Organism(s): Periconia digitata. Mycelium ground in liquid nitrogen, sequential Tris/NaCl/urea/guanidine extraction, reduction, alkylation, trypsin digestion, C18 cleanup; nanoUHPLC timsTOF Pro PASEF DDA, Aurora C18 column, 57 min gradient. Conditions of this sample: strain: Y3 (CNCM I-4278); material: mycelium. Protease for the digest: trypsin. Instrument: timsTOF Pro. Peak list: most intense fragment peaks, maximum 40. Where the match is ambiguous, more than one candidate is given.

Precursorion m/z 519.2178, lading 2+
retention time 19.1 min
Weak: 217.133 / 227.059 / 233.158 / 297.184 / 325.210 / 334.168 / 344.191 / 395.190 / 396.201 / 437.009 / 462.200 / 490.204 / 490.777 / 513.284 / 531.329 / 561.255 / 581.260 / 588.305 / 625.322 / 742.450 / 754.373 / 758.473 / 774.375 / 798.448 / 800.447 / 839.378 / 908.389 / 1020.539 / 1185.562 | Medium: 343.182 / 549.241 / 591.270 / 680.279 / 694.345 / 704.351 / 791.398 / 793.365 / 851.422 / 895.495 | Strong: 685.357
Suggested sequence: EDIMENMR 0.99
Modifications: none; Molecular formula: C40H68N12O16S2; Calculated mass: 1036.4318 Da; Error: -10.3 ppm; Bond coverage: 4 of 7; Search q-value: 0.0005; From protein: FAD/NAD(P)-binding domain-containing protein (PDIGIT_LOCUS13731, A0A9W4XWA4); Protein's organism: Periconia digitata; Neutral mass: 1036.421 Da; Residues whose order the peaks leave open: E5-R8
Assigned peaks:
mz,ion
549.241,y4
680.279,y5
793.365,y6
908.389,y7